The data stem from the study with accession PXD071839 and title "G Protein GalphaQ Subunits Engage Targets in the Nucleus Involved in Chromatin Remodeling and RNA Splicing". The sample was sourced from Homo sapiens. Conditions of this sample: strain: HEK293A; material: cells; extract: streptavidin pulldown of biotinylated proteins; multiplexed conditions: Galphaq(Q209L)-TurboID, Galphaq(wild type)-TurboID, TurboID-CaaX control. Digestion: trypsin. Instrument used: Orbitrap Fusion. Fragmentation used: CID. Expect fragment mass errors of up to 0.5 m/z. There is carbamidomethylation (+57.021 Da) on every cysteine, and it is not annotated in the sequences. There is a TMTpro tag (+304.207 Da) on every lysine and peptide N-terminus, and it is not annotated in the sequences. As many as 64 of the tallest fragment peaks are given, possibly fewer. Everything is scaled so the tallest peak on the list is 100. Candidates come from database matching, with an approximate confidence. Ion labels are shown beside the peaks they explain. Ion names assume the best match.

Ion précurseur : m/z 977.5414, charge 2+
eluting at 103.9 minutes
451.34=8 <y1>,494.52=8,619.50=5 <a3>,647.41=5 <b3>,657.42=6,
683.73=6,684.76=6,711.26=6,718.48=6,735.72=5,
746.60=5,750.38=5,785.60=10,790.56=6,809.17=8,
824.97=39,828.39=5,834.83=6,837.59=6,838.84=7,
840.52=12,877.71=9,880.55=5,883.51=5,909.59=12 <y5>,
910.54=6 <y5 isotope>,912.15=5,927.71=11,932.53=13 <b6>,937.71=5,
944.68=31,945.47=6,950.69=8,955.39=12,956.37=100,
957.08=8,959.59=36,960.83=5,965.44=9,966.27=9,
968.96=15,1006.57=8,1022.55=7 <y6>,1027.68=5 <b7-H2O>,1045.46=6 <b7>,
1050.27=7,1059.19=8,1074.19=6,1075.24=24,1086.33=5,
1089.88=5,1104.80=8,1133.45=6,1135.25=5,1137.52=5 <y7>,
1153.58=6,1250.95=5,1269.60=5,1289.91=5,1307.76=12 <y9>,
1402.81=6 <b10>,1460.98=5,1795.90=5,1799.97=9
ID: ENVGLDINENTK, 90%
PTMs: only the fixed ones
Elemental formula: C71[13C]14H142N18[15N]4O29
Calculated mass: 1953.0664 Da
Error: +0.9 ppm
Intensity explained: 14%
Backbone bonds with an ion: 6 of 11
Measured neutral mass: 1953.068 Da
Stretches of unproven order: E1-V3, G4-L5, N8-N10